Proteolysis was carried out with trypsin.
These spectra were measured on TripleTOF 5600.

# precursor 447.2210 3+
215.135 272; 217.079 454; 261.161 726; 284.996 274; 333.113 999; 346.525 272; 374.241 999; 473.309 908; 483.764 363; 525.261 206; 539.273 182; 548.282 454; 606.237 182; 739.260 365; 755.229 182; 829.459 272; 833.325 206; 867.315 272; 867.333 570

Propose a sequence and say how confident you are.
- DEEHNNQVLNK: 99%

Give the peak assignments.
y3 = 374.241, y4 = 473.309, y2 = 261.161, a2 = 217.079, y9^2 = 548.282, b6 = 739.260, y8^2 = 483.764, y7 = 829.459, b7 = 867.315, y9-H2O^2 = 539.273

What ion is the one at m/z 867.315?
m/z 867.315 is assigned as b7, that is, the first 7 residues (DEEHNNQ), charge 1+.

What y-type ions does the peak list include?
y2, y3, y4, y7, y8 and y9.